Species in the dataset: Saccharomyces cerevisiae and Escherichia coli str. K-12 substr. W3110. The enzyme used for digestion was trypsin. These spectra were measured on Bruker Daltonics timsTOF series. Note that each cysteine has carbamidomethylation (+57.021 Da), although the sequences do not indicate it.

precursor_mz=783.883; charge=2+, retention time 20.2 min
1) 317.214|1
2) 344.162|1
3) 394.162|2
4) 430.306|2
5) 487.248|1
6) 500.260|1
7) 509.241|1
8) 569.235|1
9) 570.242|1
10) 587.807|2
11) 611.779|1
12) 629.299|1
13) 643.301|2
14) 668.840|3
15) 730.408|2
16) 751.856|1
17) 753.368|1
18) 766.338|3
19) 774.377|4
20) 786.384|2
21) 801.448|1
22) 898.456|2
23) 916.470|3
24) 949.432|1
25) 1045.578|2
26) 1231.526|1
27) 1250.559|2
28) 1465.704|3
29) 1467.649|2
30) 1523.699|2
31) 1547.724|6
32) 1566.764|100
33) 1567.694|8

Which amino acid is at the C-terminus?
Lysine, i.e. K.

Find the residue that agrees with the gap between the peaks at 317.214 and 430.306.
The gap is 113.092, which matches leucine or isoleucine (L/I), residue mass 113.084.

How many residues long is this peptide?
14 residues in total.

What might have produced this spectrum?
TEYEKDANGELVAK [99%]

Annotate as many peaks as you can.
317.214 -> y_3, 394.162 -> b_3, 430.306 -> y_4, 569.235 -> b_10 2+, 668.840 -> y_12 2+, 730.408 -> y_7, 766.338 -> b_6, 801.448 -> y_8, 898.456 -> y_9-H2O, 916.470 -> y_9, 1250.559 -> b_11, 1465.704 -> y_13, 1566.764 -> prec

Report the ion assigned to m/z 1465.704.
The identity of the m/z 1465.704 peak is y_13: the last 13 residues (EYEKDANGELVAK), charge 1+.

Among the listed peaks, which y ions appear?
y3, y4, y7, y8, y9, y12 and y13.

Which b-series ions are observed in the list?
b3, b6, b10 and b11.